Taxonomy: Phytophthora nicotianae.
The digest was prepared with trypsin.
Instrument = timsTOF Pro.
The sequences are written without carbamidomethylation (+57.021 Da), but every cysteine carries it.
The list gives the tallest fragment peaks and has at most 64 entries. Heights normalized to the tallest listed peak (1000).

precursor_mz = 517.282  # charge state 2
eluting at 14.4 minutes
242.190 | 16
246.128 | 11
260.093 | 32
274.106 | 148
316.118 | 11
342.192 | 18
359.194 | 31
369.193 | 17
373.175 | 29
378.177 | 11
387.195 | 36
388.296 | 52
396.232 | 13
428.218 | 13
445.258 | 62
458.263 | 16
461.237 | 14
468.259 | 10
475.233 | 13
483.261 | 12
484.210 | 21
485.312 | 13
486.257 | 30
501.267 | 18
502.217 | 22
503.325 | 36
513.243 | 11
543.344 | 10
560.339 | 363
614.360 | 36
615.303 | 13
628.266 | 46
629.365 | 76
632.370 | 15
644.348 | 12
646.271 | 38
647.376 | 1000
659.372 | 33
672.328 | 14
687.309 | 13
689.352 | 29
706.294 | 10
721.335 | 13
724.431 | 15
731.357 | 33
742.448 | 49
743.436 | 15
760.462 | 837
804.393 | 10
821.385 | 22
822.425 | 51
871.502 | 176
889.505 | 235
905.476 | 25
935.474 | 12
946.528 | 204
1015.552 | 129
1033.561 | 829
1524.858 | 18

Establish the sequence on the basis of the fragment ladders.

The precursor ion (m/z 517.282, charge 2+) has a neutral mass of 1032.549 Da.

For the y series, read from the C-terminus and start from water plus a proton (19.018):
y? 388.296: +369.278 = unidentified residues
y? 503.325: +115.029 = D
y? 560.339: +57.014 = G
y? 647.376: +87.037 = S
y? 760.462: +113.086 = L/I
y? 889.505: +129.043 = E
y? 946.528: +57.023 = G
What remains between the final y ion and the whole peptide (MH+)? 87.03 = S

b ladder from the N-terminus, baseline proton = 1.007:
b? 274.106: +273.099 = a gap (could be C(+57.02) + L/I, or S + W, in either order)
b? 387.195: +113.089 = L/I
b? 646.271: +259.076 = unidentified residues
MH+ - H2O - last b ion: 369.28 = unidentified residues

Result: SGELSGD[gap 369.278], incomplete where a mass is shown. Leu and Ile weigh the same, so both are written L.

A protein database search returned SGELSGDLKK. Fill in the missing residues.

LKK accounts for the 369.278 gap (calc. 369.274).
Whole peptide: calculated 1032.545 Da, measured 1032.549.

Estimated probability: 0.99
What each peak is: 242.190 LK internal | 274.106 b3 | 359.194 a4 | 373.175 LSGD internal | 387.195 b4 | 388.296 y3 | 445.258 y8 2+ | 485.312 y4-H2O | 503.325 y4 | 513.243 b6-H2O | 560.339 y5 | 628.266 b7-H2O | 629.365 y6-H2O | 646.271 b7 | 647.376 y6 | 742.448 y7-H2O | 743.436 y7-NH3 | 760.462 y7 | 871.502 y8-H2O | 889.505 y8 | 946.528 y9 | 1033.561 parent